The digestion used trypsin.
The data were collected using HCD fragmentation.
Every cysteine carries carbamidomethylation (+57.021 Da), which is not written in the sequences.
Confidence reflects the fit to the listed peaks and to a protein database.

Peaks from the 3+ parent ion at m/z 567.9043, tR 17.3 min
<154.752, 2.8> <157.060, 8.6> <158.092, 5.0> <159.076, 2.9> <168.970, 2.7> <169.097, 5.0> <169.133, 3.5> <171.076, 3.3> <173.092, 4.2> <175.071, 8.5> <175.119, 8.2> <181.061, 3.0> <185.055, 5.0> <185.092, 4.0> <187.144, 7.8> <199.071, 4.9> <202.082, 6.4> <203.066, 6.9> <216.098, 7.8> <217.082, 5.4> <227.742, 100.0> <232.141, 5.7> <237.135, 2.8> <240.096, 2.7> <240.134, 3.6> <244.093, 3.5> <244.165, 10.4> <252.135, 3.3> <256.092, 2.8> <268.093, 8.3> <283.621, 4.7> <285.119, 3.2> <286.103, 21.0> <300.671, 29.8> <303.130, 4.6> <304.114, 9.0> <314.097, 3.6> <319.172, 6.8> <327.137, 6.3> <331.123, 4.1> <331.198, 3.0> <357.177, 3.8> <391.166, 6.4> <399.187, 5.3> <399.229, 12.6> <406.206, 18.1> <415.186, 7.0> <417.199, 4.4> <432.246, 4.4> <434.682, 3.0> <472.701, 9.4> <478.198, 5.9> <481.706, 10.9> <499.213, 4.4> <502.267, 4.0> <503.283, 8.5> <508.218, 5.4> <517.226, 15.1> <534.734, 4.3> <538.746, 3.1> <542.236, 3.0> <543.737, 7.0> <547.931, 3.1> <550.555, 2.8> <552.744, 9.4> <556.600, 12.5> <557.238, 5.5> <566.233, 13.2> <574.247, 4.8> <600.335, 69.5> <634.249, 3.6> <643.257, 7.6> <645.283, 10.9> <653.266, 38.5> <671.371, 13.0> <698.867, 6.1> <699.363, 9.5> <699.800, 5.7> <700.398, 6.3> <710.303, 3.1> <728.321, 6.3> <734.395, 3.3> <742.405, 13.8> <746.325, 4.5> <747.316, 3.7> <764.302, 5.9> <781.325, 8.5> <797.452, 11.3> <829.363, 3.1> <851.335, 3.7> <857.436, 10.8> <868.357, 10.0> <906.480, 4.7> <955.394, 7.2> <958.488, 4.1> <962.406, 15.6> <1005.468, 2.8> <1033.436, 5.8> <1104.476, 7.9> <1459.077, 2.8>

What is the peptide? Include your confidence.
DSTISNESSQSCSSGR (very high)

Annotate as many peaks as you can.
| m/z | ion |
|---|---|
| 175.119 | y1 |
| 232.141 | y2 |
| 319.172 | y3 |
| 406.206 | y4 |
| 566.233 | y5 |
| 283.621 | y5++ |
| 653.266 | y6 |
| 327.137 | y6++ |
| 781.325 | y7 |
| 391.166 | y7++ |
| 868.357 | y8 |
| 434.682 | y8++ |
| 955.394 | y9 |
| 478.198 | y9++ |
| 643.257 | y12++ |
| 699.800 | y13++ |
| 203.066 | b2 |
| 304.114 | b3 |
| 417.199 | b4 |
| 747.316 | b7 |
| 158.092 | y1-NH3 |
| 764.302 | y7-NH3 |
| 851.335 | y8-NH3 |
| 634.249 | y12-H2O++ |
| 185.055 | b2-H2O |
| 286.103 | b3-H2O |
| 399.187 | b4-H2O |
| 175.071 | a2 |
| 285.119 | int(SSQ-H2O) |
| 303.130 | int(SSQ) |
| 331.123 | int(SNE) |
Another precursor seems to contribute: KEGDGSATTDAAPATSPK, 3+, precursor 568.61. Ions: y2 244.165, y3 331.198, y4 432.246, y5 503.283, b6 574.247, y6 600.335, b7 645.283, y7 671.371, y8 742.405, y9 857.436, y10 958.488, b10 962.406, b11 1033.436, b12 1104.476